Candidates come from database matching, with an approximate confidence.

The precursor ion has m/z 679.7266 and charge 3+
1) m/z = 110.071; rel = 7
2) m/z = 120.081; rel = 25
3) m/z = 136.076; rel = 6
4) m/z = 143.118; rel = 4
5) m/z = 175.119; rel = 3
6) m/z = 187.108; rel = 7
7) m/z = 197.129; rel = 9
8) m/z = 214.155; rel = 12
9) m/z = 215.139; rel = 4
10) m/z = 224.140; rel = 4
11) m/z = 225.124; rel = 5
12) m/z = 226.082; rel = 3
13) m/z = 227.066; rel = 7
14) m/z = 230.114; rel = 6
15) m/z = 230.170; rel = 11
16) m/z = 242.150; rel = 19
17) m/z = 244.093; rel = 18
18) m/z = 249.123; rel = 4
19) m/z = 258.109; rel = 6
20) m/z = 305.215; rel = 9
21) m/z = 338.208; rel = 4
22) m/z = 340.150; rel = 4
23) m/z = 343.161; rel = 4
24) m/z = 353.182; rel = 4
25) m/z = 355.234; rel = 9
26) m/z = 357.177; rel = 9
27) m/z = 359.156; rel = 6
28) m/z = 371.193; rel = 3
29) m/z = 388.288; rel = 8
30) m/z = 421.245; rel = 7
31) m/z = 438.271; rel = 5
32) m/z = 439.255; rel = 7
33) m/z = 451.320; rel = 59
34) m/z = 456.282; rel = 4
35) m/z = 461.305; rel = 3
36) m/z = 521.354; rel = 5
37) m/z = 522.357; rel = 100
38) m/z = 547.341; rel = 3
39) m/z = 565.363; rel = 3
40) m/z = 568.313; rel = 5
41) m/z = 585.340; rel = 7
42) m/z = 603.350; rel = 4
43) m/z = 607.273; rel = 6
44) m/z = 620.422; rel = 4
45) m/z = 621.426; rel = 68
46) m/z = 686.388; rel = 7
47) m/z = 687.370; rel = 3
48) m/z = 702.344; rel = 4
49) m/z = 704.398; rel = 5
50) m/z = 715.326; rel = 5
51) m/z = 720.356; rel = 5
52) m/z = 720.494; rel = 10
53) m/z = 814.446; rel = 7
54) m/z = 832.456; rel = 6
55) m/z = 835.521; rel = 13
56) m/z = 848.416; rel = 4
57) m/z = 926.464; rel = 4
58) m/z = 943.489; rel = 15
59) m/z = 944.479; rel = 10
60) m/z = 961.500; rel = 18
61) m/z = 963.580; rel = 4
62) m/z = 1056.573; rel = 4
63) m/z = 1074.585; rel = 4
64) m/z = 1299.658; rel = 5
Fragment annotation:
- 451.320: y(1) +K[+304.2071]
- 522.357: y(2) +A
- 621.426: y(3) +V
- 720.494: y(4) +V
- 835.521: y(5) +D
- 963.580: y(6) +Q
- 242.150: b(2) +QL
- 355.234: b(3) +I
- 456.282: b(4) +T
- 603.350: b(5) +F
- 704.398: b(6) +T
- 832.456: b(7) +Q
- 961.500: b(8) +E
- 1074.585: b(9) +L
- 224.140: b(2)-H2O
- 225.124: b(2)-NH3
- 338.208: b(3)-NH3
- 438.271: b(4)-H2O
- 439.255: b(4)-NH3
- 585.340: b(5)-H2O
- 686.388: b(6)-H2O
- 687.370: b(6)-NH3
- 814.446: b(7)-H2O
- 943.489: b(8)-H2O
- 944.479: b(8)-NH3
- 1056.573: b(9)-H2O
- 1299.658: b(11)-H2O
- 214.155: a(2)
- 197.129: int(IT-H2O)
- 215.139: int(IT)
- 230.114: int(TQ)
- 244.093: int(QD)
- 249.123: int(TF)
- 258.109: int(QE)
- 343.161: int(QDV)
- 353.182: int(QEL-H2O)
- 357.177: int(LQD)
- 359.156: int(TQE)
- 371.193: int(QEL)
- 120.081: imm. F
- 305.215: cleaved tag
Top candidate: QLITFTQELQDVVAK[+304.2071] [99%]
Modifications: a TMTpro tag on K15 | Formula: C86[13C]7H154N20[15N]2O28 | Monoisotopic mass: 2036.1478 Da | Precursor mass error: +5.0 ppm | Matched intensity: 82% | Backbone bonds with an ion: 13 of 14 | Precursor neutral mass: 2036.158 Da | Order not shown by the fragments: Q1-L2

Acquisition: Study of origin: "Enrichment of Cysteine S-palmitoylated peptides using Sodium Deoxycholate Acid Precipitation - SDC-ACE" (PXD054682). The study's record names Acyrthosiphon pisum and Mus musculus. Carbonate membrane enrichment, NEM blocking of free cysteines, Lys-C/trypsin digestion, TMTpro labelling, SDC acid precipitation, DTT de-palmitoylation and iodoacetamide alkylation, high-pH RP fractionation into 20 fractions; nanoLC C18, Orbitrap Exploris 480, HCD. Sample details: material: tissue membrane protein fraction (pooled TMT mix of six tissues); tmt channels: kidney, heart, brain, liver, brown adipose tissue, white adipose tissue (2 replicates each), tissue mixture; extract: SDC-ACE enriched de-palmitoylated peptides; method: TMTpro labelling, high pH RP fractionation, Orbitrap Exploris 480, HCD; fraction: high pH fraction 05. Protease: trypsin. Method used for fragmentation: HCD.